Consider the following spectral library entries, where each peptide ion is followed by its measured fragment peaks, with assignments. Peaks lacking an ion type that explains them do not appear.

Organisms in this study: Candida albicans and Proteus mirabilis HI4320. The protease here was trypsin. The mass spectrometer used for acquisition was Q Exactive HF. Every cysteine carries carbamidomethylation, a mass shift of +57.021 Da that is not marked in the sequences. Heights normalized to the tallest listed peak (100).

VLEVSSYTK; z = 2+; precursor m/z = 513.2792
926.473 [9] <y8>;
813.394 [28] <y7>;
684.355 [24] <y6>;
585.286 [32] <y5>;
498.258 [18] <y4>;
480.246 [5] <y4-H2O>;
411.225 [15] <y3>;
342.202 [11] <b3>;
248.160 [33] <y2>;
230.149 [9] <y2-H2O>;
213.159 [37] <b2>;
185.165 [100] <a2>;
147.112 [41] <y1>;
136.076 [42] <immonium Y>;
130.086 [19] <y1-NH3>;
129.102 [67] <y1-H2O>
Conf.: 99%

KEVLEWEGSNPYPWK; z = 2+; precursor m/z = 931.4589
690.357 [27] <y5>;
599.348 [10] <b5>;
593.308 [8] <y4>;
470.299 [11] <b4>;
442.305 [13] <a4>;
430.245 [100] <y3>;
357.214 [16] <b3>;
339.202 [16] <b3-H2O>;
333.192 [34] <y2>;
284.139 [48] <PW internal>;
258.146 [12] <b2>;
256.145 [32] <PW-CO internal>;
241.117 [8] <b2-NH3>;
240.135 [24] <b2-H2O>;
213.160 [8] <VL internal>;
212.104 [7] <NP internal>;
185.164 [10] <VL-CO internal>;
159.092 [19] <immonium W>;
147.113 [10] <y1>;
136.076 [11] <immonium Y>;
130.086 [9] <y1-NH3>;
129.102 [54] <y1-H2O>
Conf.: 99%

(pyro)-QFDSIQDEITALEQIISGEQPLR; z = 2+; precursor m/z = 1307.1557
1912.003 [6] <y17>;
1796.962 [5] <y16>;
1667.918 [16] <y15>;
1554.846 [58] <y14>;
1453.799 [28] <y13>;
1382.763 [49] <y12>;
1269.676 [43] <y11>;
1252.657 [7] <y11-NH3>;
1160.506 [6] <b10>;
1140.639 [31] <y10>;
1123.617 [6] <y10-NH3>;
1122.611 [5] <y10-H2O>;
1012.577 [29] <y9>;
946.377 [23] <b8>;
899.498 [66] <y8>;
881.490 [5] <y8-H2O>;
817.336 [28] <b7>;
799.318 [11] <b7-H2O>;
786.410 [100] <y7>;
769.385 [7] <y7-NH3>;
702.300 [18] <b6>;
699.380 [47] <y6>;
642.358 [9] <y5>;
574.250 [66] <b5>;
556.240 [92] <b5-H2O>;
546.257 [26] <a5>;
513.314 [57] <y4>;
496.286 [12] <y4-NH3>;
495.304 [15] <y4-H2O>;
486.221 [22] <IQDE internal>;
461.166 [72] <b4>;
459.208 [5] <DEIT internal>;
443.155 [72] <b4-H2O>;
433.172 [13] <a4>;
385.255 [81] <y3>;
373.135 [70] <QDE internal>;
371.194 [9] <LEQ internal>;
368.230 [24] <y3-NH3>;
357.178 [12] <IQD internal>;
355.124 [18] <QDE-H2O internal>;
329.182 [6] <SIQ internal>;
259.107 [20] <b2>;
258.107 [5] <EQ internal>;
244.091 [19] <QD internal>;
243.135 [7] <EI internal>;
242.149 [12] <IQ internal>;
231.112 [17] <a2>;
211.145 [4] <PL internal>;
201.123 [7] <SI internal>;
183.150 [7] <PL-CO internal>;
175.119 [40] <y1>;
173.128 [9] <SI-CO internal>;
120.081 [20] <immonium F>
Conf.: 99%

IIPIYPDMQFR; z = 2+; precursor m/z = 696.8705
1166.566 [18] <y9>;
1069.513 [8] <y8>;
956.429 [39] <y7>;
939.401 [4] <y7-NH3>;
793.366 [63] <y6>;
776.347 [5] <y6-NH3>;
679.285 [2] <y5-NH3>;
581.286 [42] <y4>;
564.259 [2] <y4-NH3>;
478.719 [1] <y7 2+>;
472.183 [5] <PDMQ internal>;
450.246 [2] <y3>;
433.217 [2] <y3-NH3>;
397.190 [2] <y6 2+>;
376.150 [2] <YPD internal>;
374.206 [8] <PIY internal>;
344.128 [2] <PDM internal>;
322.188 [2] <y2>;
305.160 [3] <y2-NH3>;
261.123 [1] <YP internal>;
260.106 [3] <MQ internal>;
233.130 [1] <YP-CO internal>;
227.175 [5] <b2>;
213.088 [5] <PD internal>;
211.144 [55] <IP internal>;
199.180 [20] <a2>;
183.149 [100] <IP-CO internal>;
175.119 [12] <y1>;
158.093 [3] <y1-NH3>;
136.076 [19] <immonium Y>;
120.081 [10] <immonium F>
Conf.: 99%